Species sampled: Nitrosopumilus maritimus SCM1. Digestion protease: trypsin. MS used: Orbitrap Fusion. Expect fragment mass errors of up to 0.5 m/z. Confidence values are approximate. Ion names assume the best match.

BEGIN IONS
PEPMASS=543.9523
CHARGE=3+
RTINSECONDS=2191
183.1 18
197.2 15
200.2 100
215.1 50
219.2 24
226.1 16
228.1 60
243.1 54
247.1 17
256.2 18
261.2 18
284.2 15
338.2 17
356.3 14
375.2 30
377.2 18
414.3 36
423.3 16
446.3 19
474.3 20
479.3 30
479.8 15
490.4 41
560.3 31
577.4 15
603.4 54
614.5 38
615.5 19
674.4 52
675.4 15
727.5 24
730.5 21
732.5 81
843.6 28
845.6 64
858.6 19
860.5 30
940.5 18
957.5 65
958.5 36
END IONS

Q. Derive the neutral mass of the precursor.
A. It comes to 1628.835 Da, via (m/z − 1.00728) × 3.

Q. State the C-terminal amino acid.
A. Lysine, i.e. K.

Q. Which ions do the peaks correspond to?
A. 261.2 -> y2; 560.3 -> y5; 674.4 -> y6; 860.5 -> y7; 957.5 -> y8; 228.1 -> b2; 375.2 -> b3; 474.3 -> b4; 243.1 -> y2-H2O; 940.5 -> y8-NH3; 200.2 -> a2; 446.3 -> a4; 675.4 -> y6 isotope; 958.5 -> y8 isotope

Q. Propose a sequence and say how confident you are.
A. NIFVAQPWNGLENK, very high, 99%

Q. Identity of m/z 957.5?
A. Peak m/z 957.5 -> y8: the last 8 residues (PWNGLENK), charge 1+.

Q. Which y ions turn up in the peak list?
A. y2, y5, y6, y7 and y8.